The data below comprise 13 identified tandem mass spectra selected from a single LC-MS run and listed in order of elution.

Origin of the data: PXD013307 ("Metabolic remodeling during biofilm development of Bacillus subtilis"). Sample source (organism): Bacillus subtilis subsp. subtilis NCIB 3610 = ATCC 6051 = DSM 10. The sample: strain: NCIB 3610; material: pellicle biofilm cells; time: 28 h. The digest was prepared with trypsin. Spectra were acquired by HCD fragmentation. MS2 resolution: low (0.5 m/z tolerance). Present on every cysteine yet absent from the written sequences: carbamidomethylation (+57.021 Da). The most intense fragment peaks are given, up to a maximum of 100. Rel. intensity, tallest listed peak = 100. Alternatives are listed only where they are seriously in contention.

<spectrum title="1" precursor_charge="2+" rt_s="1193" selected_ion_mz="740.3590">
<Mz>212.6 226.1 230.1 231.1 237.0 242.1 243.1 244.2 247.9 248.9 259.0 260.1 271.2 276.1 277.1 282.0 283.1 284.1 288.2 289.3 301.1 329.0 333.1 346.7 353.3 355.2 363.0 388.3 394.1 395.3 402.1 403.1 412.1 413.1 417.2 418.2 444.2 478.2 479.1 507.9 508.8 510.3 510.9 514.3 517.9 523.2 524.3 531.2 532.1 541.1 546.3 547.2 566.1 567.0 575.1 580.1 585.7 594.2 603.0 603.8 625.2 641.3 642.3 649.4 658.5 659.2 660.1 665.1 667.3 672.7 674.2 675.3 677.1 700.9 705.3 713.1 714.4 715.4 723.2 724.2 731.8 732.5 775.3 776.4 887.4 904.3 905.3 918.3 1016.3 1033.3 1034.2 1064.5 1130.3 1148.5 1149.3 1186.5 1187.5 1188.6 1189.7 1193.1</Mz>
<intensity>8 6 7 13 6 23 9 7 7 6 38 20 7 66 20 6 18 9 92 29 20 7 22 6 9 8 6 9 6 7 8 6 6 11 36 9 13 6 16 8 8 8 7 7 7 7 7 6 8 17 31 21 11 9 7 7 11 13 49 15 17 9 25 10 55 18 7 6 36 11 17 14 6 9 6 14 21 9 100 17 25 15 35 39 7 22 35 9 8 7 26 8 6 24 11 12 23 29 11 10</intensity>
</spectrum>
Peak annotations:
| m/z | ion |
|---|---|
| 288.2 | y2 |
| 417.2 | y3 |
| 546.3 | y4 |
| 674.2 | y5 |
| 775.3 | y6 |
| 388.3 | y6++ |
| 603.0 | y10++ |
| 667.3 | y11++ |
| 276.1 | b2 |
| 333.1 | b3 |
| 705.3 | b6 |
| 271.2 | y2-NH3 |
| 887.4 | y7-NH3 |
| 1187.5 | y10-NH3 |
| 259.0 | b2-NH3 |
| 418.2 | y3 isotope |
Suggested sequence: FQGNEETKEEIR 99%
PTMs: none
Elemental formula: C62H98N18O24
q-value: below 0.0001
Species: Bacillus subtilis
Stretches of unproven order: N4-E6, I11-R12

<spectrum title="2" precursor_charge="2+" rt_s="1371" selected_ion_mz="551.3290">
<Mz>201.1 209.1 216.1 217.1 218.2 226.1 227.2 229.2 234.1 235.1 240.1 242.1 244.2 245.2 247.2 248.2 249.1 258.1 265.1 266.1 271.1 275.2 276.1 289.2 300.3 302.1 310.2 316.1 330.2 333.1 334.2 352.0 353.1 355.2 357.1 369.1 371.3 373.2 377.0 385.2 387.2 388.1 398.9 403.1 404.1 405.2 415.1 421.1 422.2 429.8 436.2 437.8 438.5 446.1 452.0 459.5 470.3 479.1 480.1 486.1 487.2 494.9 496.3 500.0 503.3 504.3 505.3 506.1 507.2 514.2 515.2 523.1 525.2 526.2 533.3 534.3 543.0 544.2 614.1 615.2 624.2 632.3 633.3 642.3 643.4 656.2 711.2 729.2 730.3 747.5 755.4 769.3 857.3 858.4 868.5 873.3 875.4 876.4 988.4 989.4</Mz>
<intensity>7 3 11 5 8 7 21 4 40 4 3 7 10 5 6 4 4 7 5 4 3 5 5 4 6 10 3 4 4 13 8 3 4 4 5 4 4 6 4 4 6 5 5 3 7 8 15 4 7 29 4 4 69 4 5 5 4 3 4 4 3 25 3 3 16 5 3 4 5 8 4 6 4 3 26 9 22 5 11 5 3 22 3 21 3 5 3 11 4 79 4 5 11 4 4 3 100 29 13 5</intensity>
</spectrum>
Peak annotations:
| m/z | ion |
|---|---|
| 234.1 | y2 |
| 333.1 | y3 |
| 503.3 | y5 |
| 632.3 | y6 |
| 747.5 | y7 |
| 875.4 | y8 |
| 438.5 | y8++ |
| 988.4 | y9 |
| 494.9 | y9++ |
| 227.2 | b2 |
| 355.2 | b3 |
| 470.3 | b4 |
| 769.3 | b7 |
| 868.5 | b8 |
| 216.1 | y2-H2O |
| 316.1 | y3-NH3 |
| 857.3 | y8-H2O |
| 209.1 | b2-H2O |
| 504.3 | y5 isotope |
| 633.3 | y6 isotope |
| 876.4 | y8 isotope |
| 989.4 | y9 isotope |
Suggested sequence: IIKDEGLVSK 99%
PTMs: none
Elemental formula: C49H88N12O16
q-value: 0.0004
Species: Bacillus subtilis
Stretches of unproven order: G6-L7, S9-K10

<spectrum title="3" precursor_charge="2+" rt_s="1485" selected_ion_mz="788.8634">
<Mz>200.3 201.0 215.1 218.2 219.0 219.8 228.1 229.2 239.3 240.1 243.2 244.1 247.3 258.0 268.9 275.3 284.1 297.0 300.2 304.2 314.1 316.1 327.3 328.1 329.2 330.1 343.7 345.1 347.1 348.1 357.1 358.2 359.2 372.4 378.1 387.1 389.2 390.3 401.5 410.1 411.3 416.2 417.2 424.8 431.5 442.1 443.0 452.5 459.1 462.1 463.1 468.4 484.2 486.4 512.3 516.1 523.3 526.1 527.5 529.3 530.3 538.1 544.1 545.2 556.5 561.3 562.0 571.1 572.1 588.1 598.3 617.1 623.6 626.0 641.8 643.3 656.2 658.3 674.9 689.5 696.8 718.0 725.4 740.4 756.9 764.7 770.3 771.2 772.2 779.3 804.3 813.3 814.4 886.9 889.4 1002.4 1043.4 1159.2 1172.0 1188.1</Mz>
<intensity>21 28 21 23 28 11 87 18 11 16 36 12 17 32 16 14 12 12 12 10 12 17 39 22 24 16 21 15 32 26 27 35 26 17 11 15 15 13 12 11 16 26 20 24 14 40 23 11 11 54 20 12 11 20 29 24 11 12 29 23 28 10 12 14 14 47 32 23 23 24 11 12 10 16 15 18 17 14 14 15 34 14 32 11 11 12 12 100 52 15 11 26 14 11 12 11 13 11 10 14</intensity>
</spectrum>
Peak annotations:
| m/z | ion |
|---|---|
| 813.3 | y7 |
| 247.3 | b2 |
| 219.0 | a2 |
| 516.1 | y4 or b5-H2O |
| 617.1 | y5 or b6-H2O |
| 1043.4 | y9 or b10-H2O |
| 814.4 | y7 isotope |
Suggested sequence: M[Oxidation]VTADTEPVTPEDR 90%
PTMs: oxidation on M1
Elemental formula: C64H105N17O27S
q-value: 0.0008
Species: Bacillus subtilis
Stretches of unproven order: M1-V2, T3-E7, P8-R14

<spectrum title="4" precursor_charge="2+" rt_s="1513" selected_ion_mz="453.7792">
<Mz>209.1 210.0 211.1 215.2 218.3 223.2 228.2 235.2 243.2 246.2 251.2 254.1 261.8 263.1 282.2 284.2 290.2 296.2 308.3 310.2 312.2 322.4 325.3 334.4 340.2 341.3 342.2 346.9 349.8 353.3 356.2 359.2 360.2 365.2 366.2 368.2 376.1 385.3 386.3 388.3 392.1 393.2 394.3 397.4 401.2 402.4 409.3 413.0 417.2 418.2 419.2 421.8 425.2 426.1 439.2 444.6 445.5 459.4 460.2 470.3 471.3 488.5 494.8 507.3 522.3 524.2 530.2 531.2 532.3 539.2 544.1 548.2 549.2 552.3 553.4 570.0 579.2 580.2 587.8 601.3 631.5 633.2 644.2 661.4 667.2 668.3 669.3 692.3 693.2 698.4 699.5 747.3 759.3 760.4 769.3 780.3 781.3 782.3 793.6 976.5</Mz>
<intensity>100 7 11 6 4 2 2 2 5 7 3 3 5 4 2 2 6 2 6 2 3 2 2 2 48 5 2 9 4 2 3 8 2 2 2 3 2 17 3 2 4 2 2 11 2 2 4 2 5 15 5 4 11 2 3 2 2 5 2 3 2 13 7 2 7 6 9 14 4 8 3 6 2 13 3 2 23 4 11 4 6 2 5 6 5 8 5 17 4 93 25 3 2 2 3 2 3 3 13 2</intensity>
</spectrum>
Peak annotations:
| m/z | ion |
|---|---|
| 246.2 | y2 |
| 359.2 | y3 |
| 601.3 | y5 |
| 698.4 | y6 |
| 418.2 | y7++ |
| 209.1 | b2 |
| 419.2 | b4 |
| 548.2 | b5 |
| 661.4 | b6 |
| 470.3 | y4-H2O |
| 530.2 | b5-H2O |
| 360.2 | y3 isotope |
| 549.2 | b5 isotope |
| 699.5 | y6 isotope |
Suggested sequence: AHPLEIVK 90%
PTMs: none
Elemental formula: C42H71N11O11
Stretches of unproven order: V7-K8

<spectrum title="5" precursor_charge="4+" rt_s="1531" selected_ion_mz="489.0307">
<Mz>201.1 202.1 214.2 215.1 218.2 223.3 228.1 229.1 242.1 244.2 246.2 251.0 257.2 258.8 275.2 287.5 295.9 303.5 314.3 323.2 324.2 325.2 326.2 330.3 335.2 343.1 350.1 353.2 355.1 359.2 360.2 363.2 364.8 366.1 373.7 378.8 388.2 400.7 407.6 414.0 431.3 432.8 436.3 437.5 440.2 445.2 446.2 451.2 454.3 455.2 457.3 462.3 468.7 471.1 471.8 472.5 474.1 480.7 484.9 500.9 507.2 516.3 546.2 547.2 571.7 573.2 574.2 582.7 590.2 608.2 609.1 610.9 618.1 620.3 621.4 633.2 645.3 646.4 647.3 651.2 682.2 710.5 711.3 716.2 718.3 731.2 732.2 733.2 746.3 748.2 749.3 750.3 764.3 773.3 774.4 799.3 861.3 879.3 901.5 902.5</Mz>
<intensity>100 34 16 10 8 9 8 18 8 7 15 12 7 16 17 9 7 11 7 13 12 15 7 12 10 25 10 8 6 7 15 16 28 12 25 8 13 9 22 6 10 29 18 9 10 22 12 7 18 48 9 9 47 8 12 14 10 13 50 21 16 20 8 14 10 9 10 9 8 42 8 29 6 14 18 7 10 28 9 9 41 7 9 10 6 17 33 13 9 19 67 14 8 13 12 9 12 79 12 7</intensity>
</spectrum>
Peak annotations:
| m/z | ion |
|---|---|
| 275.2 | y2 |
| 388.2 | y3 |
| 445.2 | y4 |
| 516.3 | y5 |
| 645.3 | y6 |
| 716.2 | y7 |
| 773.3 | y8 |
| 901.5 | y10 |
| 451.2 | y10++ |
| 633.2 | y14++ |
| 682.2 | y15++ |
| 455.2 | y15+++ |
| 242.1 | b2 |
| 454.3 | b4 |
| 257.2 | y2-H2O |
| 436.3 | b4-H2O |
| 710.5 | b15-H2O++ |
| 323.2 | b3-H2O or y6++ |
| 500.9 | y11++ or y16+++ |
| 902.5 | y10 isotope |
Suggested sequence: QIVLHPGAHVGAGAEAGIKK 99%
PTMs: none
Elemental formula: C87H145N27O24
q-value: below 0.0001
Species: Bacillus subtilis
Stretches of unproven order: Q1-I2, V3-L4, G7-V10, G11-A12

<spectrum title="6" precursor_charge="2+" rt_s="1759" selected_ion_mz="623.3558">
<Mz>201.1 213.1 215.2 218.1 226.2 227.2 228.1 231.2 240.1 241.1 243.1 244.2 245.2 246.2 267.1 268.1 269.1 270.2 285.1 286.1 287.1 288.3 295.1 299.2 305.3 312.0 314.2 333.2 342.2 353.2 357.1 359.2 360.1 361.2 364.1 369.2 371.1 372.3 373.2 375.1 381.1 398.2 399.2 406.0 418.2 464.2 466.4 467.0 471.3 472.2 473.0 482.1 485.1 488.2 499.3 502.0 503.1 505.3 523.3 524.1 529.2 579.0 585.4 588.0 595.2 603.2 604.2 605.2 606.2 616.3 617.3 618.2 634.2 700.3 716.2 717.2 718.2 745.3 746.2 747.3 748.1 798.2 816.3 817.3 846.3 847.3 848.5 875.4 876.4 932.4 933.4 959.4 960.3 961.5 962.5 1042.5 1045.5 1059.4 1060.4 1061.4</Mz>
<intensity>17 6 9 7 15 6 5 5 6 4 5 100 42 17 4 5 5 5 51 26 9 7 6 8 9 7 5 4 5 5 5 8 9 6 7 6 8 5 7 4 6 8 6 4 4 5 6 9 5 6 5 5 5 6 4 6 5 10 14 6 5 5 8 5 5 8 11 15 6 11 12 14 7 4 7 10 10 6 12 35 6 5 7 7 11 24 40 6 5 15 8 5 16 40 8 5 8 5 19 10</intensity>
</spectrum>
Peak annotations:
| m/z | ion |
|---|---|
| 218.1 | y2 |
| 305.3 | y3 |
| 418.2 | y4 |
| 505.3 | y5 |
| 634.2 | y6 |
| 747.3 | y7 |
| 932.4 | y9 |
| 467.0 | y9++ |
| 1045.5 | y10 |
| 523.3 | y10++ |
| 201.1 | b2 |
| 314.2 | b3 |
| 371.1 | b4 |
| 499.3 | b5 |
| 488.2 | y5-NH3 |
| 616.3 | y6-H2O |
| 617.3 | y6-NH3 |
| 353.2 | b4-H2O |
| 482.1 | b5-NH3 |
| 748.1 | y7 isotope |
| 933.4 | y9 isotope |
Suggested sequence: AEIGKLESLSAK 99%
PTMs: none
Elemental formula: C54H96N14O19
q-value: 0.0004
Species: Bacillus subtilis
Stretches of unproven order: A1-E2, A11-K12

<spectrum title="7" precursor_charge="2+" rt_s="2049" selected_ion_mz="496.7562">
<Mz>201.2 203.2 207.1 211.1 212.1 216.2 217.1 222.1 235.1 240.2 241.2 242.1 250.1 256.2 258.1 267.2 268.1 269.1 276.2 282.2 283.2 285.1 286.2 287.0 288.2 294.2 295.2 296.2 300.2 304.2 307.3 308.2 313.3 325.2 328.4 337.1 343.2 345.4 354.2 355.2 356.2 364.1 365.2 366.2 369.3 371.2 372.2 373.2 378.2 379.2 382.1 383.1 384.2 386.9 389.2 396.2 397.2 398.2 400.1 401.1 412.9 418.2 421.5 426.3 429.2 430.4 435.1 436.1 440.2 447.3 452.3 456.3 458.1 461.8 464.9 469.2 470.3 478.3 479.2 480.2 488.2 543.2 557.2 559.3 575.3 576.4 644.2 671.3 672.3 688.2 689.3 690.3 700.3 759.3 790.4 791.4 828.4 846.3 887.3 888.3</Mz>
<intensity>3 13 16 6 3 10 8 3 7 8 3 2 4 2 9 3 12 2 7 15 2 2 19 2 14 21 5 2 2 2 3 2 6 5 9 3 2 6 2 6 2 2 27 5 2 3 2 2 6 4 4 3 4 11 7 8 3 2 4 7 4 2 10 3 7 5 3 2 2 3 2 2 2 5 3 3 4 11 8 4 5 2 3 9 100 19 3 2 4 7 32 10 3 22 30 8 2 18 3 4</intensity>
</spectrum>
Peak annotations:
| m/z | ion |
|---|---|
| 294.2 | y2 |
| 365.2 | y3 |
| 478.3 | y4 |
| 575.3 | y5 |
| 288.2 | y5++ |
| 689.3 | y6 |
| 790.4 | y7 |
| 304.2 | b3 |
| 418.2 | b4 |
| 846.3 | b8 |
| 672.3 | y6-NH3 |
| 286.2 | b3-H2O |
| 400.1 | b4-H2O |
| 828.4 | b8-H2O |
| 366.2 | y3 isotope |
| 576.4 | y5 isotope |
| 690.3 | y6 isotope |
| 791.4 | y7 isotope |
Suggested sequence: DSTNPLAFK 99%
PTMs: none
Elemental formula: C44H69N11O15
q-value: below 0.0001
Species: Bacillus subtilis
Stretches of unproven order: D1-S2

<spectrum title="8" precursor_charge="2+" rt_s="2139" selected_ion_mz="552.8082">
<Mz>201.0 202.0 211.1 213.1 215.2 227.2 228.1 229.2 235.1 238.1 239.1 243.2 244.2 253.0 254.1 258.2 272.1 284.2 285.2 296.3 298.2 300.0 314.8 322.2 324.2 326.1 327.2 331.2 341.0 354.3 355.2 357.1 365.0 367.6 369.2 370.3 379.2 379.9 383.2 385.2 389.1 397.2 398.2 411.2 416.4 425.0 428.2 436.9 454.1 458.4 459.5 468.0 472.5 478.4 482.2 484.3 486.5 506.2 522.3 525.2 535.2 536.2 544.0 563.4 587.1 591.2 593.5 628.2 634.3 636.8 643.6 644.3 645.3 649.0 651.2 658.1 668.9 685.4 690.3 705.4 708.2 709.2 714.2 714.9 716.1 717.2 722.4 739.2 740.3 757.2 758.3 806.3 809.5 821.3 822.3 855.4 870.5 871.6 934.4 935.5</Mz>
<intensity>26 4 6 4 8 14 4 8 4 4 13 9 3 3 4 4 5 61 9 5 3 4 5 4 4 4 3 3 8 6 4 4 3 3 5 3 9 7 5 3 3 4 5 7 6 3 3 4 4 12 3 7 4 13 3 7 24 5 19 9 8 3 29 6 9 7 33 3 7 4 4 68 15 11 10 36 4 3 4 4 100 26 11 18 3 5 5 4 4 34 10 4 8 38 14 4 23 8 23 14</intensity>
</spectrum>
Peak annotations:
| m/z | ion |
|---|---|
| 322.2 | y2 |
| 522.3 | y4 |
| 651.2 | y5 |
| 708.2 | y6 |
| 821.3 | y7 |
| 934.4 | y8 |
| 284.2 | b3 |
| 397.2 | b4 |
| 690.3 | y6-H2O |
| 379.2 | b4-H2O |
| 369.2 | a4 |
| 544.0 | parent-H2O++ |
| 709.2 | y6 isotope |
| 822.3 | y7 isotope |
| 935.5 | y8 isotope |
Suggested sequence: AVLIGESLM[Oxidation]R 99%
PTMs: oxidation on M9
Elemental formula: C47H85N13O15S
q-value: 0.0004
Species: Bacillus subtilis
Stretches of unproven order: A1-V2, S7-L8, M9-R10

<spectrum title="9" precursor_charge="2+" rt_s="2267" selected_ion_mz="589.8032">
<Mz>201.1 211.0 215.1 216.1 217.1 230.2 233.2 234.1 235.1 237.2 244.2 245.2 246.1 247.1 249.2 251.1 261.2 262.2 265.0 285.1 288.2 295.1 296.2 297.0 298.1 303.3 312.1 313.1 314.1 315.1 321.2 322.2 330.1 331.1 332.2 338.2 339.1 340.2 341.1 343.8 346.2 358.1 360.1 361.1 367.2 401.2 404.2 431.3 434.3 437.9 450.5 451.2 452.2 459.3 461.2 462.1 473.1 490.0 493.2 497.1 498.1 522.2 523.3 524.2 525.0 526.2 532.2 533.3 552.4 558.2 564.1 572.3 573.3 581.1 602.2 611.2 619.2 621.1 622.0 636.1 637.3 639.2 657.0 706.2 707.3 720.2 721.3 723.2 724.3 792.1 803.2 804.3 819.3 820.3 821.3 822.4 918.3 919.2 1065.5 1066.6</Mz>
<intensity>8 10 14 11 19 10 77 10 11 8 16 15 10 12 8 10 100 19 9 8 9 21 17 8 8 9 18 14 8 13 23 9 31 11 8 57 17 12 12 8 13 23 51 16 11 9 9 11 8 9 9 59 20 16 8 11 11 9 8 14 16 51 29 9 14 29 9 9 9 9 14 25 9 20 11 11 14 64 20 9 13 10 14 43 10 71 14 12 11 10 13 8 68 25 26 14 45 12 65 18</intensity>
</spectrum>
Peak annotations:
| m/z | ion |
|---|---|
| 404.2 | y4 |
| 564.1 | y5 |
| 621.1 | y6 |
| 720.2 | y7 |
| 819.3 | y8 |
| 918.3 | y9 |
| 1065.5 | y10 |
| 261.2 | b2 |
| 360.1 | b3 |
| 558.2 | b5 |
| 233.2 | a2 |
| 431.3 | a4 |
| 361.1 | b3 isotope |
| 622.0 | y6 isotope |
| 721.3 | y7 isotope |
| 820.3 | y8 isotope |
| 919.2 | y9 isotope |
| 1066.6 | y10 isotope |
Suggested sequence: LFVVVGCGGDR 99%
PTMs: only the fixed ones
Elemental formula: C51H83N15O15S
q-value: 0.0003
Species: Bacillus subtilis
Stretches of unproven order: G8-R11

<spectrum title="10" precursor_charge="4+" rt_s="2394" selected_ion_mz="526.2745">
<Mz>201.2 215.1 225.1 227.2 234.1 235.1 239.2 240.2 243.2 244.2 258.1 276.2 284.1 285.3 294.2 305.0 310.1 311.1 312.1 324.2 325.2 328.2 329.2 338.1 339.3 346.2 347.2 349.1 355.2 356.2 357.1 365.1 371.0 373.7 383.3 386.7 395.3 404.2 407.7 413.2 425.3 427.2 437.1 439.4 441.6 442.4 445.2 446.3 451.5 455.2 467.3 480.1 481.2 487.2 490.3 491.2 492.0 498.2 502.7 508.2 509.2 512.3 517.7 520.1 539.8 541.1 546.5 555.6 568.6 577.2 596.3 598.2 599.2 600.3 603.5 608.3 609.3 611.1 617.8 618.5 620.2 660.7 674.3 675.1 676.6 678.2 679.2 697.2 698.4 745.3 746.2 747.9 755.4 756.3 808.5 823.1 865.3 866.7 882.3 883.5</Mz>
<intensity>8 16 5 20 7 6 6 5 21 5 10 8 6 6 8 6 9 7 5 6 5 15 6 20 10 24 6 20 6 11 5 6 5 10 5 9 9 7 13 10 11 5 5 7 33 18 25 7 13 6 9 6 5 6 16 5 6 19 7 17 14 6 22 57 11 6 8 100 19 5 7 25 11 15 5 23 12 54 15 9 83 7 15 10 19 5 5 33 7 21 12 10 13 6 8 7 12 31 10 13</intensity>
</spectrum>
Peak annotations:
| m/z | ion |
|---|---|
| 346.2 | y3 |
| 445.2 | y4 |
| 608.3 | y5 |
| 755.4 | y6 |
| 823.1 | y14++ |
| 866.7 | y15++ |
| 258.1 | b3 |
| 568.6 | b11++ |
| 617.8 | b12++ |
| 674.3 | b13++ |
| 747.9 | b14++ |
| 328.2 | y3-H2O |
| 446.3 | y4 isotope |
| 609.3 | y5 isotope |
| 756.3 | y6 isotope |
Suggested sequence: GVTLSGPHRDDVLFYVNGR 99%
PTMs: none
Elemental formula: C93H144N28O28
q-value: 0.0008
Species: Bacillus subtilis
Stretches of unproven order: G1-T3, G6-D11, N17-R19

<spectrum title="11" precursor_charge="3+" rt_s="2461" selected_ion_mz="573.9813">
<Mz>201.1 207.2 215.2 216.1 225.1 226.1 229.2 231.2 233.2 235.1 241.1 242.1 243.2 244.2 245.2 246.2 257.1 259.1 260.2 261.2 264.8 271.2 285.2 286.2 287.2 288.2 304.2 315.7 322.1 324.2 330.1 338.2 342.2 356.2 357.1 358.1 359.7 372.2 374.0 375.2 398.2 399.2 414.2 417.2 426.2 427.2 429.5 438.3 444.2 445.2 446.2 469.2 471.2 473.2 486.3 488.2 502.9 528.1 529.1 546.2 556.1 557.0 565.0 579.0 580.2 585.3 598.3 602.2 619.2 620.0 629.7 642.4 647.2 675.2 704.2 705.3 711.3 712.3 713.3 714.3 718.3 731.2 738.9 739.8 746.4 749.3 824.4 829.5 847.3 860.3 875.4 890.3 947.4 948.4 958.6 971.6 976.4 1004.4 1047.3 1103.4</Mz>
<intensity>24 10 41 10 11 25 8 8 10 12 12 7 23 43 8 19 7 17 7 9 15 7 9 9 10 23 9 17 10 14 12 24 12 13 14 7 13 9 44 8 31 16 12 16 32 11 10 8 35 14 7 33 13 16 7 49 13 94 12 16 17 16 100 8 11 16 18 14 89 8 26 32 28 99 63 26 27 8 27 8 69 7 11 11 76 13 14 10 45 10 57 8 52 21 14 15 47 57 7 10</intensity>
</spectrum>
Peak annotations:
| m/z | ion |
|---|---|
| 244.2 | y2 |
| 372.2 | y3 |
| 469.2 | y4 |
| 598.3 | y5 |
| 824.4 | y7 |
| 971.6 | y8 |
| 486.3 | y8++ |
| 579.0 | y10++ |
| 243.2 | b2 |
| 749.3 | b7 |
| 675.2 | b12++ |
| 738.9 | b13++ |
| 225.1 | b2-H2O |
| 546.2 | b5-H2O |
| 215.2 | a2 |
| 711.3 | y6 or y12++ |
Suggested sequence: EIGYTGQFLIEPKPK 90%
PTMs: none
Elemental formula: C81H126N18O23
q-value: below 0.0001
Species: Bacillus subtilis
Stretches of unproven order: E1-I2, G3-T5, G6-Q7, P14-K15

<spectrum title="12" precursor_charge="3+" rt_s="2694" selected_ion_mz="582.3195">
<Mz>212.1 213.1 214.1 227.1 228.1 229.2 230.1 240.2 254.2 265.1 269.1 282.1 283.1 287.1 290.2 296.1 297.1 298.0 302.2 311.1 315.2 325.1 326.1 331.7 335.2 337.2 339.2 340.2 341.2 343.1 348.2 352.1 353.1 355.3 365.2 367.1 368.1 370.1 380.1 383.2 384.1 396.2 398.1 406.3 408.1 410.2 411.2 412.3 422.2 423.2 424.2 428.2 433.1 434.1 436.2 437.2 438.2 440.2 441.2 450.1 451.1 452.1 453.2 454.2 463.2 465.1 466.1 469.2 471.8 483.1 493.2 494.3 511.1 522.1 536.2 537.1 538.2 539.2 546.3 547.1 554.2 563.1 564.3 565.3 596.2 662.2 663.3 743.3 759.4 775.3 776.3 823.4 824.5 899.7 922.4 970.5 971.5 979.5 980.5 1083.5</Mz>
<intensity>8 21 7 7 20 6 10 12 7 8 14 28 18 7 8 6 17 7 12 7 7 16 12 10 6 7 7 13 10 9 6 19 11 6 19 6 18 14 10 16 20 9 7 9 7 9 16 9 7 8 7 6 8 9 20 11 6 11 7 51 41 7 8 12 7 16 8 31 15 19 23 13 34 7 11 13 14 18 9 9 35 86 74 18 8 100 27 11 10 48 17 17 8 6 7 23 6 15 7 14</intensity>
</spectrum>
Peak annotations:
| m/z | ion |
|---|---|
| 450.1 | y3 |
| 563.1 | y4 |
| 282.1 | y4++ |
| 662.2 | y5 |
| 331.7 | y5++ |
| 775.3 | y6 |
| 922.4 | y7 |
| 979.5 | y8 |
| 554.2 | y9++ |
| 759.4 | y13++ |
| 228.1 | b2 |
| 325.1 | b3 |
| 396.2 | b4 |
| 970.5 | b9 |
| 1083.5 | b10 |
| 433.1 | y3-NH3 |
| 297.1 | a3 |
| 823.4 | b8 or y14++ |
| 663.3 | y5 isotope |
| 776.3 | y6 isotope |
| 971.5 | b9 isotope |
| 980.5 | y8 isotope |
Suggested sequence: VKPALEQGFIVLCDR 99%
PTMs: only the fixed ones
Elemental formula: C78H129N21O22S
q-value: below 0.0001
Species: Bacillus subtilis
Stretches of unproven order: V1-K2, L5-E6, C13-R15

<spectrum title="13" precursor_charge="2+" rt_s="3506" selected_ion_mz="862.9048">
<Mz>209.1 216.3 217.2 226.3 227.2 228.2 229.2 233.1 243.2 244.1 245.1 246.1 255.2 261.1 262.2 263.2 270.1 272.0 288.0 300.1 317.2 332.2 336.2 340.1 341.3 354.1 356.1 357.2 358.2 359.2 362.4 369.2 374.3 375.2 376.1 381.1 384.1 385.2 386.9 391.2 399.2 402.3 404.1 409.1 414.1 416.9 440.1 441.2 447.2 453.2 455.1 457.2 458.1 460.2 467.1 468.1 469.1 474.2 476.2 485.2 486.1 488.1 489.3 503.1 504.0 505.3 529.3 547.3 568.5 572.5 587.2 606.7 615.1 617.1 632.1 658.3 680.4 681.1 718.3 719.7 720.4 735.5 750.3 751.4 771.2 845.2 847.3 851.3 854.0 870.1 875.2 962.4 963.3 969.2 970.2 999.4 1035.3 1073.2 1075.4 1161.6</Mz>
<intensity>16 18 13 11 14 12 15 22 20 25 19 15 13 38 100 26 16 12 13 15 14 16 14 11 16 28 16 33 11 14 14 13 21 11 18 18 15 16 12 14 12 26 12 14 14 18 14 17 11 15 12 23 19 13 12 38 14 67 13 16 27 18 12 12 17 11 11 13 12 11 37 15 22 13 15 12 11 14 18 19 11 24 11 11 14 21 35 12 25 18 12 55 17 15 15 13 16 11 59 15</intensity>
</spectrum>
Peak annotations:
| m/z | ion |
|---|---|
| 262.2 | y2 |
| 474.2 | y4 |
| 587.2 | y5 |
| 718.3 | y6 |
| 847.3 | y7 |
| 962.4 | y8 |
| 1075.4 | y9 |
| 402.3 | b3 |
| 503.1 | b4 |
| 384.1 | b3-H2O |
| 385.2 | b3-NH3 |
| 485.2 | b4-H2O |
| 486.1 | b4-NH3 |
| 632.1 | b5-H2O |
| 854.0 | parent-H2O++ |
| 963.3 | y8 isotope |
Suggested sequence: QSWTFLDEMLPDSR 99%
PTMs: none
Elemental formula: C76H113N19O25S
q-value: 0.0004
Species: Bacillus subtilis
Stretches of unproven order: Q1-W3, P11-D12, S13-R14